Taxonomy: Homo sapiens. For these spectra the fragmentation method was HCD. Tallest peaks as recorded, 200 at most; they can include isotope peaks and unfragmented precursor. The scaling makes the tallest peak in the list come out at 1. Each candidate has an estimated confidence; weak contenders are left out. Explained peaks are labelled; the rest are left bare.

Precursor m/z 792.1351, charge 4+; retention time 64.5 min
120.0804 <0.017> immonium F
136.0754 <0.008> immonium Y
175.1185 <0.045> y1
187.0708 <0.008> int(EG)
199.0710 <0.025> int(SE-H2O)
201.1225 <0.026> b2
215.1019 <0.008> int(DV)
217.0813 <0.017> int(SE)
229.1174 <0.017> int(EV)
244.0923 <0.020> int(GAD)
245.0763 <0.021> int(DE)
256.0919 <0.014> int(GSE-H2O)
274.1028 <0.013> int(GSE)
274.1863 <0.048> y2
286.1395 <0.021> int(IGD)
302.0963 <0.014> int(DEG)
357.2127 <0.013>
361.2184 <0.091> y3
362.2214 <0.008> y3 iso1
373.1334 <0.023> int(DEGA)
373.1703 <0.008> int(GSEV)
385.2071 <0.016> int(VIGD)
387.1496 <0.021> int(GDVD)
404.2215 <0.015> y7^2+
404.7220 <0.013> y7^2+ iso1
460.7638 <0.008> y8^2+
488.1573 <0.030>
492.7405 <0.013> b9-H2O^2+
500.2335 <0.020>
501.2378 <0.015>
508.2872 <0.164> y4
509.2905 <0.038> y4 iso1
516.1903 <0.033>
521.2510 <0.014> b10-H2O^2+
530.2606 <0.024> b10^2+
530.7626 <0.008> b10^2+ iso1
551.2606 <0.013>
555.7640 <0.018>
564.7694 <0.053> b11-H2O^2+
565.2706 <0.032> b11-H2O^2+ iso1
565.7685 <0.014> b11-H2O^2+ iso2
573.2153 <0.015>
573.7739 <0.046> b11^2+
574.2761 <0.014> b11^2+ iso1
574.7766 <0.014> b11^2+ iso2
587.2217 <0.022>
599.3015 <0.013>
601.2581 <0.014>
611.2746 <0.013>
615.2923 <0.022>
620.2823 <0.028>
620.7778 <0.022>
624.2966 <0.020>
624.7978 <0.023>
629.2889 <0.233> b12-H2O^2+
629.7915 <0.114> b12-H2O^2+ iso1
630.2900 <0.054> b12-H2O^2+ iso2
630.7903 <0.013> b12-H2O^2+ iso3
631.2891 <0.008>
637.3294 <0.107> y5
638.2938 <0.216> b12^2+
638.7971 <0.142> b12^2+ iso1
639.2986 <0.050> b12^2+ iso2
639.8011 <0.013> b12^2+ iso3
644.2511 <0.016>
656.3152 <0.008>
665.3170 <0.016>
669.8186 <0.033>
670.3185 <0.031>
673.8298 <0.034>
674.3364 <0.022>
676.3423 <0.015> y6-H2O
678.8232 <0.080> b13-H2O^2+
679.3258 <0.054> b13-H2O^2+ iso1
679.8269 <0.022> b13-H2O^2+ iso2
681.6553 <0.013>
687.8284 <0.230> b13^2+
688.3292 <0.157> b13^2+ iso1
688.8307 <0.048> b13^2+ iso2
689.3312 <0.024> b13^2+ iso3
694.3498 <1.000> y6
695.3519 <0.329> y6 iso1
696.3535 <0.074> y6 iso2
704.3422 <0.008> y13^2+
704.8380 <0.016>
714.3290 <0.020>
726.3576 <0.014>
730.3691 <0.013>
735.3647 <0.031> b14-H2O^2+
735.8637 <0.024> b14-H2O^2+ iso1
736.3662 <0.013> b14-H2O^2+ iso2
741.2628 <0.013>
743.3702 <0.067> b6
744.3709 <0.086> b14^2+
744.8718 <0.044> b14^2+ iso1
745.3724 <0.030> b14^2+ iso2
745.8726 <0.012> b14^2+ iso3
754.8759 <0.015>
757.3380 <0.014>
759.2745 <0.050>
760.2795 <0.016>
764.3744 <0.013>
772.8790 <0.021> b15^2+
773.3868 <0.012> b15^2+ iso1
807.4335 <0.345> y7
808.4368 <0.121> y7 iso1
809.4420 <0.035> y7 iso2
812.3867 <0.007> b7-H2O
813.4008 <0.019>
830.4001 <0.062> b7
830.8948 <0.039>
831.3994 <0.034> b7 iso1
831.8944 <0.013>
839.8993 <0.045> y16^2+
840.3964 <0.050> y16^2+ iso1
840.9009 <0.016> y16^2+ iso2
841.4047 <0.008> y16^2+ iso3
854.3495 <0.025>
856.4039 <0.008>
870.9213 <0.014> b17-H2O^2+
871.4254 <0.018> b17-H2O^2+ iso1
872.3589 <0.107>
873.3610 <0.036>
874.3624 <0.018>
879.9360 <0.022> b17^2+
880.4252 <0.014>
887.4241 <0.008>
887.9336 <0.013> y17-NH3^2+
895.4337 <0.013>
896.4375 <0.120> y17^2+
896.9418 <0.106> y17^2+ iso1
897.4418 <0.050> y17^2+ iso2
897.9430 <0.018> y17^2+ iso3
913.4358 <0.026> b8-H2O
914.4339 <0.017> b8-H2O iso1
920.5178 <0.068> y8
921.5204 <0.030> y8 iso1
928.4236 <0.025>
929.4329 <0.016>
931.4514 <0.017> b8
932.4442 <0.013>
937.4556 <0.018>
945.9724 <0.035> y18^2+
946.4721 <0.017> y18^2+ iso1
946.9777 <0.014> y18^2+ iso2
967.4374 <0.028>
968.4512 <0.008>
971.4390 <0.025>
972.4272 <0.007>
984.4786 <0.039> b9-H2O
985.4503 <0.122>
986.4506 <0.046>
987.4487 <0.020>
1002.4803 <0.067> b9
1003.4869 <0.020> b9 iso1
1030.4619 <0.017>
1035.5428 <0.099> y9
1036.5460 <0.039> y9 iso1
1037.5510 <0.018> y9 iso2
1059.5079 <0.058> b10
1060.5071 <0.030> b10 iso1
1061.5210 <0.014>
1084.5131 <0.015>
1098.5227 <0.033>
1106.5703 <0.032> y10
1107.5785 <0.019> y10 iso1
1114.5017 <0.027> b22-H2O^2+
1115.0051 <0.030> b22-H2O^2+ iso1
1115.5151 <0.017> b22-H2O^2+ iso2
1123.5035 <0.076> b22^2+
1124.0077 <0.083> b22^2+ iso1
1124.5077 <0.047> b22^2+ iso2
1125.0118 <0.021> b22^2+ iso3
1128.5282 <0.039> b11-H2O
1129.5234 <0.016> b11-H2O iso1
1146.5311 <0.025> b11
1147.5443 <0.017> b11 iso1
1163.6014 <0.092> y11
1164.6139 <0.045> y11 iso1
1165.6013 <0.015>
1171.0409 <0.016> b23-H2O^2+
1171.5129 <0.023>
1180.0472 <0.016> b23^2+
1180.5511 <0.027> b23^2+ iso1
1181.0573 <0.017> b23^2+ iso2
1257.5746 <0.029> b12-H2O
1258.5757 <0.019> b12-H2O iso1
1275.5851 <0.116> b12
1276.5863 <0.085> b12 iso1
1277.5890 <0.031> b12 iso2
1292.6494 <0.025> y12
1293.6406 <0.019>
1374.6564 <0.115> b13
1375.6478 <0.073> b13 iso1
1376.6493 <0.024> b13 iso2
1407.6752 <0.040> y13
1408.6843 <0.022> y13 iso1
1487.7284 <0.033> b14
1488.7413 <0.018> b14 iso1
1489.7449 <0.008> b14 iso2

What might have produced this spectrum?
  SLYHELSTAGSEVIGDVDEGADLLGEFSVR 99%